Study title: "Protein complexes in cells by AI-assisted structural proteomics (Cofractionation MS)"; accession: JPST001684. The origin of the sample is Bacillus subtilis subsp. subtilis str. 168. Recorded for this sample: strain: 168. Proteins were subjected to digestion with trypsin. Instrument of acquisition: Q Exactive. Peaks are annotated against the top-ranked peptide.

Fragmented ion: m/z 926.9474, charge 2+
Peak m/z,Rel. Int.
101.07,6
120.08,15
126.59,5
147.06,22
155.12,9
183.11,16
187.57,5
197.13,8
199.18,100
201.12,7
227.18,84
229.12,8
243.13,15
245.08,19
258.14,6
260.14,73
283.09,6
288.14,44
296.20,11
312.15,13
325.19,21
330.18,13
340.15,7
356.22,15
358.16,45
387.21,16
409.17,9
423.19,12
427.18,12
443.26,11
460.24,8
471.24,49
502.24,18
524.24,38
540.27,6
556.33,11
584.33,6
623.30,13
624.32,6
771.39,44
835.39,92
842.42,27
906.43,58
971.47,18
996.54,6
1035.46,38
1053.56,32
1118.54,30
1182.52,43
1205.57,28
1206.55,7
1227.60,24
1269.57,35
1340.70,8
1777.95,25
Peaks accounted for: 120.08 (F immonium) | 183.11 (internal-LS-18) | 199.18 (a2) | 201.12 (internal-LS) | 227.18 (b2) | 229.12 (internal-DL) | 243.13 (internal-LE) | 245.08 (internal-ED) | 258.14 (y2-18) | 312.15 (internal-PDV) | 340.15 (internal-LED-18) | 356.22 (b3) | 358.16 (internal-LED) | 423.19 (y3) | 460.24 (y4-64) | 471.24 (b4) | 524.24 (y4) | 556.33 (a5) | 584.33 (b5) | 623.30 (y5) | 771.39 (y7-64) | 835.39 (y7) | 906.43 (y8) | 971.47 (y9-64) | 1035.46 (y9) | 1118.54 (y10-64) | 1182.52 (y10) | 1205.57 (y11-64) | 1269.57 (y11)
Suggested sequence: LLEDLSFEAPDVTM(ox)EK
Confidence: 99%
Mods: oxidation on M14
Elemental formula: C81H129N17O30S
Cleavages seen: 11 of 15
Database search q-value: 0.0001
Protein's organism: Bacillus subtilis
Observed mass: 1851.880 Da